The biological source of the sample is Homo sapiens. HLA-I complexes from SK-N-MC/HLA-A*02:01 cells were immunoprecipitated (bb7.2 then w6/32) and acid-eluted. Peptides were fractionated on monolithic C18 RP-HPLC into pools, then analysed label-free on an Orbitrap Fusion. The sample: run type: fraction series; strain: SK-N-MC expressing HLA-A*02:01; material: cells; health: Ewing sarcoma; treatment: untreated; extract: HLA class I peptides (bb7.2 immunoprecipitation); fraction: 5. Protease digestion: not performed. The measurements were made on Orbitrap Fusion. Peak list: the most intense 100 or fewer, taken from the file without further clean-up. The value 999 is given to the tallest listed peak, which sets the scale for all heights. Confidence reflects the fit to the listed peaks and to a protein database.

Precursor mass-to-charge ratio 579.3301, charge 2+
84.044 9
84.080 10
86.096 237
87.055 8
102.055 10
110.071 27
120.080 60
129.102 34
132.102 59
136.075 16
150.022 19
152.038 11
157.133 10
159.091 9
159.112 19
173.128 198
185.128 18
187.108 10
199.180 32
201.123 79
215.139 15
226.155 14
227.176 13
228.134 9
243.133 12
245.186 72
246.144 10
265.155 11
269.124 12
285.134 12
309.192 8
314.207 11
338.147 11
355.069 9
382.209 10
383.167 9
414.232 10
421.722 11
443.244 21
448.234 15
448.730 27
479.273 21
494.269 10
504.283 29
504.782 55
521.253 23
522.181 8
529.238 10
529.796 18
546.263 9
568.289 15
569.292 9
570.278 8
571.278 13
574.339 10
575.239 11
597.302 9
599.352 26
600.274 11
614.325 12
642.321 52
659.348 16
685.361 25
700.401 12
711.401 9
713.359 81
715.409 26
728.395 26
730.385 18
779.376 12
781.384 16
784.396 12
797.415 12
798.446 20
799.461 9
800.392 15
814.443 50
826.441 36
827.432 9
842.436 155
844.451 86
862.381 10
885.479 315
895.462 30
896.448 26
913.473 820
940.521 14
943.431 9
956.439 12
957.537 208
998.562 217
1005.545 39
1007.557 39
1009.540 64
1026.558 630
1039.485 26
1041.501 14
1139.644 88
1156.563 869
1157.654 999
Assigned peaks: 84.044 is E-H2O immonium, 86.096 is L/I immonium, 87.055 is N immonium, 102.055 is E immonium, 132.102 is y1, 157.133 is int(AL-CO), 173.128 is a2, 185.128 is int(AL), 201.123 is b2, 215.139 is int(LE-CO), 227.176 is y2-H2O, 243.133 is int(LE), 245.186 is y2, 314.207 is b3, 421.722 is b7++, 448.234 is b8-H2O++, 448.730 is b8-NH3++, 479.273 is y8++, 504.782 is b9-H2O++, 529.238 is int(EREN), 599.352 is b5, 700.401 is a6, 715.409 is y6, 728.395 is b6, 814.443 is a7, 826.441 is y7-H2O, 827.432 is y7-NH3, 842.436 is b7, 844.451 is y7, 885.479 is a8, 895.462 is b8-H2O, 896.448 is b8-NH3, 913.473 is b8, 957.537 is y8, 998.562 is a9, 1009.540 is b9-NH3, 1026.558 is b9, 1157.654 is parent
First choice: SLLERENALL
Confidence in the match: secure, 99%
Modifications: none; Molecular formula: C50H88N14O17; Share of listed intensity explained: 70%; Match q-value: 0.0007; Source protein: TSC22 domain family protein 2 (TSC22D2, O75157); Species: Homo sapiens; Precursor neutral mass: 1156.646 Da